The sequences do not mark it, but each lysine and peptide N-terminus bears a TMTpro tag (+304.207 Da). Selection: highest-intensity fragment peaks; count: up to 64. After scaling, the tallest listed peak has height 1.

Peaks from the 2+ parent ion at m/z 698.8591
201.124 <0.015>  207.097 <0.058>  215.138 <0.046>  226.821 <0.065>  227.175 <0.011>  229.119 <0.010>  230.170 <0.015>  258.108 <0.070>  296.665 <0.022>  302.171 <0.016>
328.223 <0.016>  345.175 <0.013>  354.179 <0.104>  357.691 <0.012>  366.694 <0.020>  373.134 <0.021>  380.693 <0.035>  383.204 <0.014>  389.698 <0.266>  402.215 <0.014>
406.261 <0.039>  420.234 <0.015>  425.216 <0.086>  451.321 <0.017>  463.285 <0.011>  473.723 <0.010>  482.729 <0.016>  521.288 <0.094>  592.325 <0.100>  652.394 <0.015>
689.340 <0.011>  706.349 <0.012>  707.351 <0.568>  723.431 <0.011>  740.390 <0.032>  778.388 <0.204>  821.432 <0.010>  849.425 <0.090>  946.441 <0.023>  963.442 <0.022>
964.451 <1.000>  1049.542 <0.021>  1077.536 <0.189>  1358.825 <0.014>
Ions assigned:
201.124	internal DL-CO
207.097	y2
215.138	internal IT
227.175	internal LI
229.119	internal DL
258.108	internal ADA
302.171	y3-H2O
328.223	internal LIT
373.134	internal DADA
406.261	b1
521.288	b2
592.325	b3
689.340	b4-H2O
707.351	b4
778.388	b5
821.432	a6
849.425	b6
946.441	b7-H2O
964.451	b7
1049.542	a8
1077.536	b8
Rank 1: TDADAADLITS - very strong, 99%
Modified residues: only the fixed ones
Formula: C52[13C]7H98N12[15N]2O24
Mass error: -1.3 ppm
Intensity explained: 76%
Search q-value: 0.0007
Neutral mass: 1395.704 Da
Specificity: one end was not made by the enzyme

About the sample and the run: Protease: trypsin. Tandem mass spectra were obtained on Orbitrap Fusion Lumos.